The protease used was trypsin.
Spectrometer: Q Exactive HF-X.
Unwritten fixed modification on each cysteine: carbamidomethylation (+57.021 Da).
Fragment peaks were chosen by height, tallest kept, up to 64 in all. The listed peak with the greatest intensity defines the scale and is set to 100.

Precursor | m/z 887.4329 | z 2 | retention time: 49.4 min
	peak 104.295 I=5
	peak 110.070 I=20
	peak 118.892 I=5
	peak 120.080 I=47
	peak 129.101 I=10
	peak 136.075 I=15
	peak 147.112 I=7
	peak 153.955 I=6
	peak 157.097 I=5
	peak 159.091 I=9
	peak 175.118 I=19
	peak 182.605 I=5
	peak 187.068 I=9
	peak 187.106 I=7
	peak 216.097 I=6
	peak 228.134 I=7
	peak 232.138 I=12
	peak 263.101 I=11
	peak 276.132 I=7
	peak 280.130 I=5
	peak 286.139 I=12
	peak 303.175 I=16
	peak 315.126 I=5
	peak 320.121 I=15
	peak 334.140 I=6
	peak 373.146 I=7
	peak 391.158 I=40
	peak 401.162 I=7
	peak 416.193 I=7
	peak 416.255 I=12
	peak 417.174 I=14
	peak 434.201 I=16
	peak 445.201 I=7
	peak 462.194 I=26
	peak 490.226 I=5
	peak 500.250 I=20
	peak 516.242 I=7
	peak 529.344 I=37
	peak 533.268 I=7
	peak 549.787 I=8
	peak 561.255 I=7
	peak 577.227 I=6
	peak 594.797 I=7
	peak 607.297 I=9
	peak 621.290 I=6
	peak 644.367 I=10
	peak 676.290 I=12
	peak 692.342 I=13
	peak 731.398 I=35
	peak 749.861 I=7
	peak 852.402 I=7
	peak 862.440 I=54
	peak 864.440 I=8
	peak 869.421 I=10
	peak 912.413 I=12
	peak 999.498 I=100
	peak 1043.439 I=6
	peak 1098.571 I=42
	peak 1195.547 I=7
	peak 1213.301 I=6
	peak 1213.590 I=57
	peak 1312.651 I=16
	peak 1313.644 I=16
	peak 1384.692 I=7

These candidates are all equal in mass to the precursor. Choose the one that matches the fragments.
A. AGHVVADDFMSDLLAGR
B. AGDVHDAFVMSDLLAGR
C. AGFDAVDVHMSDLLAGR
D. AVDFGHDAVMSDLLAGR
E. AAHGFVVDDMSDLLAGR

AGFDAVDVHMSDLLAGR, option C.

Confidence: 0.99
Fragment annotation: 110.070 immonium H, 120.080 immonium F, 175.118 y1, 187.068 internal DA, 232.138 y2, 263.101 internal FD, 276.132 b3, 286.139 internal DAV, 303.175 y3, 320.121 internal GFD, 373.146 b4-H2O, 391.158 b4, 401.162 internal DAVD, 416.255 y4, 434.201 a5, 462.194 b5, 500.250 y9++, 529.344 y5, 533.268 a6, 549.787 y10++, 561.255 b6, 607.297 y11++, 644.367 y6, 676.290 b7, 692.342 y13++, 731.398 y7, 749.861 y14++, 862.440 y8, 912.413 b9, 999.498 y9, 1043.439 b10, 1098.571 y10, 1213.590 y11, 1312.651 y12, 1313.644 y12 iso1